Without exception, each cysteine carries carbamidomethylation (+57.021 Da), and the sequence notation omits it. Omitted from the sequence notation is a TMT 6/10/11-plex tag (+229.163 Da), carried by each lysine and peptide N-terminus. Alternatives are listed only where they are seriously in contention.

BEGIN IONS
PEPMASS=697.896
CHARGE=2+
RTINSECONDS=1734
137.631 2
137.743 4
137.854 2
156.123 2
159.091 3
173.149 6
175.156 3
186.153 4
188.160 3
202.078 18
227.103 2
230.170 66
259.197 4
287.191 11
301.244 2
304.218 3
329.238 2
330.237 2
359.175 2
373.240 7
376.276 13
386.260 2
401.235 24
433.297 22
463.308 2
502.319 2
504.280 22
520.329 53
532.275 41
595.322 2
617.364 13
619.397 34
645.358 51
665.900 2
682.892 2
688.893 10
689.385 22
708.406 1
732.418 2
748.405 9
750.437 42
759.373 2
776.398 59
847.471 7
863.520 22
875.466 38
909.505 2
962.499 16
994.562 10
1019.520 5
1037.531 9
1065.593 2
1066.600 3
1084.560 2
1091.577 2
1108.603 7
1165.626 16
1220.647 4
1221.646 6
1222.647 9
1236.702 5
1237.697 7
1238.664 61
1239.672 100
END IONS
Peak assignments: y1 = 376.28, y2 = 433.30, y3 = 520.33, y4 = 619.40, y5 = 750.44, y6 = 863.52, y7 = 994.56, y8 = 1108.60, b1 = 287.19, b2 = 401.24, b3 = 532.28, b4 = 645.36, b5 = 776.40, b6 = 875.47, b7 = 962.50, b8 = 1019.52, y3-18 = 502.32, y8-17 = 1091.58, b5-17 = 759.37, a1 = 259.20, a2 = 373.24, a3 = 504.28, a4 = 617.36, a5 = 748.41, a6 = 847.47, precursor-18^2 = 688.89, precursor-17^2 = 689.39, internal-NML = 359.18, tag ion = 230.17
Candidates, best first: {"GNMLMVSGK": "very high, 99%"}
Modifications: only the fixed ones
Elemental formula: C54[13C]8H109N13[15N]2O16S2
Theoretical neutral mass: 1393.7827 Da
Matched intensity: 67%
Cleavages seen: 8 of 8
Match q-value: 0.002
Precursor neutral mass: 1393.777 Da
Residues whose order the peaks leave open: none

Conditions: Sample source (organism): Chryseobacterium sp. P567. Sample details: strain: WX1; material: cells; time: 24 h; medium: doxycycline degradation medium. The digestion used trypsin. Instrument = Orbitrap Exploris 480; fragmentation = HCD.